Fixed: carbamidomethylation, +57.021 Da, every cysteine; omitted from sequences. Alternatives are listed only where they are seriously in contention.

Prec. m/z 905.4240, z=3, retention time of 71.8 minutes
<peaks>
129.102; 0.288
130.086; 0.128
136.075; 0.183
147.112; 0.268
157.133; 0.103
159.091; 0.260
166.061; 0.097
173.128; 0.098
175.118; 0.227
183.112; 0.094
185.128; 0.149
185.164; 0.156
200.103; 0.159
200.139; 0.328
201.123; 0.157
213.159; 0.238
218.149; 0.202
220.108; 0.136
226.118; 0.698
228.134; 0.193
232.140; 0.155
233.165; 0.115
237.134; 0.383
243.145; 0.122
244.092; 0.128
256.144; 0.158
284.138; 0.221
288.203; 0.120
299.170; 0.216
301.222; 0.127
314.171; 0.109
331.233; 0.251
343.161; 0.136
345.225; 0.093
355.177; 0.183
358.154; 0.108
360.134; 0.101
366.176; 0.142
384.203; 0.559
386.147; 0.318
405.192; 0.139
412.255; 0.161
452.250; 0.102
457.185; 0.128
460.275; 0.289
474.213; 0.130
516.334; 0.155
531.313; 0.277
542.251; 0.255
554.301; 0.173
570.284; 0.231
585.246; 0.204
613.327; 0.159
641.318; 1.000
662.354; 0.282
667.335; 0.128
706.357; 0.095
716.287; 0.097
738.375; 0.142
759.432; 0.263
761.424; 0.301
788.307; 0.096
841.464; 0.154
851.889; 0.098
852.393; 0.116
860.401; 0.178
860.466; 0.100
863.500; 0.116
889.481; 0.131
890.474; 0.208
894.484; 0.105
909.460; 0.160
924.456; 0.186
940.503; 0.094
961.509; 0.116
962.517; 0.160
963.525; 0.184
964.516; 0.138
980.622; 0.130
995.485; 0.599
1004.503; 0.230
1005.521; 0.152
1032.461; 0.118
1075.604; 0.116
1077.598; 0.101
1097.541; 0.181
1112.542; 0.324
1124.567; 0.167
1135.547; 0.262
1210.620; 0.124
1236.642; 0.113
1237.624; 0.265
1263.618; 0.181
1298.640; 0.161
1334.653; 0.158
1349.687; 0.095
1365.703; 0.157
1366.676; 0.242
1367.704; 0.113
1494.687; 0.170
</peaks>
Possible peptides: {"VHFWAPWAPQCAQMNEVMAELAK": "confident, 99%"}
PTMs: only the fixed ones | Formula: C123H180N32O32S3 | Monoisotopic mass: 2713.2604 Da | Intensity explained: 50% | Cleavages seen: 20 of 22 | Source protein: Glutaredoxin-3 (GLRX3, O76003) | Position in protein: 36-58 | Protein's organism: Homo sapiens | Order taken from the database: V1-H2, P9-Q10
Interpreted peaks: 147.11 [y1 +K], 218.15 [y2 +A], 331.23 [y3 +L], 460.28 [y4 +E], 531.31 [y5 +A], 662.35 [y6 +M], 761.42 [y7 +V], 890.47 [y8 +E], 1004.50 [y9 +N], 1135.55 [y10 +M], 1263.62 [y11 +Q], 1334.65 [y12 +A], 1494.69 [y13 +C], 860.40 [y15++ +PQ], 237.13 [b2 +VH], 384.20 [b3 +F], 570.28 [b4 +W], 641.32 [b5 +A], 738.38 [b6 +P], 924.46 [b7 +W], 995.49 [b8 +A], 129.10 [y1-H2O], 130.09 [y1-NH3], 200.14 [y2-H2O], 201.12 [y2-NH3], 851.89 [y15-NH3++], 613.33 [a5], 314.17 [int AEL], 343.16 [int NEV], 355.18 [int WAP], 360.13 [int QCA], 386.15 [int PQC], 405.19 [int FWA], 457.19 [int APQC], 542.25 [int HFWA], 585.25 [int PQCAQ], 716.29 [int PQCAQM], 159.09 [imm W], 852.39 [y15-NH3++ isotope]

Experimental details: Organism of origin: Homo sapiens. The sample: clinical group: histologically normal; time: adult; material: monocytes; extract: basic reversed-phase peptide fractionation; method: basic reversed-phase fractionation, LTQ Orbitrap Elite; fraction: 06. Fragment ions were generated by HCD.